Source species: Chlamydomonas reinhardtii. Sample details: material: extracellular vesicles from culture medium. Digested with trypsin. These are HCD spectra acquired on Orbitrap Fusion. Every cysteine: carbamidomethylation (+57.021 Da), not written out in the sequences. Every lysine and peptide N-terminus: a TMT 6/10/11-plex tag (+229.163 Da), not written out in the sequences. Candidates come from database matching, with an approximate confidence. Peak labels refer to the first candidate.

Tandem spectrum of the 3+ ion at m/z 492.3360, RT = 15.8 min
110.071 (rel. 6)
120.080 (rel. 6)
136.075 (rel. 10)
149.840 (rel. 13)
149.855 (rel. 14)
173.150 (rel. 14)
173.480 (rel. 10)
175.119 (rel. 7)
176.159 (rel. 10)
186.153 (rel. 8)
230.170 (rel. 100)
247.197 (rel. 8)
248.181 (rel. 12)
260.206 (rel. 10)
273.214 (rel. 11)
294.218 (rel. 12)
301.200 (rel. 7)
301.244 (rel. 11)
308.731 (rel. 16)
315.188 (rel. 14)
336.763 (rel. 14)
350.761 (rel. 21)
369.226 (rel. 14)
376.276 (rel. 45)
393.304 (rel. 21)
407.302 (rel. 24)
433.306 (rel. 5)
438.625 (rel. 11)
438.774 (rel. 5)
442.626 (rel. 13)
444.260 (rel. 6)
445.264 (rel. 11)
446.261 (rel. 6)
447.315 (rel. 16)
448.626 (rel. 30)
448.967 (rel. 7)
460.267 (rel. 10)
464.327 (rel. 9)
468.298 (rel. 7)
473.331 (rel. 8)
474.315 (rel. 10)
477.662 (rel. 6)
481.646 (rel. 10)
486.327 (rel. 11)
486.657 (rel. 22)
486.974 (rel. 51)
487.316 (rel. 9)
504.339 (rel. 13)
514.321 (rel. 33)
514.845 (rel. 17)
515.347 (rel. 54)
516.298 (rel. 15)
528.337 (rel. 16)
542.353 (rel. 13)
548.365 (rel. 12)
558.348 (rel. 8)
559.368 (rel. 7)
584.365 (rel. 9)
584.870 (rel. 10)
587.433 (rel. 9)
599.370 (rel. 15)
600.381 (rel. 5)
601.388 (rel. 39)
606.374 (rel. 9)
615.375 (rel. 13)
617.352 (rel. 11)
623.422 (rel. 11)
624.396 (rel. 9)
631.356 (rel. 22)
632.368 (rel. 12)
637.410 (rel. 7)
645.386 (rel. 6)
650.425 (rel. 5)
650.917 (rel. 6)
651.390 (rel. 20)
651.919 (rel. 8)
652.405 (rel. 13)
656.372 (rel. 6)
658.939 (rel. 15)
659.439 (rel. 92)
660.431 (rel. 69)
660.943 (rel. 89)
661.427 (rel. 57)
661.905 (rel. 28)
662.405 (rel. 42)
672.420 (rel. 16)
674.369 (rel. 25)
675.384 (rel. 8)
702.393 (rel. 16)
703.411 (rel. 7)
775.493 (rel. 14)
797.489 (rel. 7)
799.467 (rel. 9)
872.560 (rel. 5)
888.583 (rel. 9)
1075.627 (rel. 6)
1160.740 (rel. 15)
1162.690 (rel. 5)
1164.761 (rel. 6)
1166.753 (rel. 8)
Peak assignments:
y1+ 376.276
y2+ 447.315
y3+ 548.365
y4+ 662.405
y5+ 775.493
y6+ 888.583
b1+ 587.433
b1++ 294.218
b2++ 350.761
b3++ 407.302
b4++ 464.327
b5++ 514.845
y4-NH3+ 645.386
precursor-H2O+++ 486.327
precursor-NH3+++ 486.657
intact tag 230.170
Hits:
  KLINTAK | 0.99
Modifications: only the fixed ones
Formula: C59[13C]12H126N13[15N]3O16
Calculated mass: 1473.9851 Da
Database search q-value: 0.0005
Taxon: Chlamydomonas reinhardtii
Order not shown by the fragments: none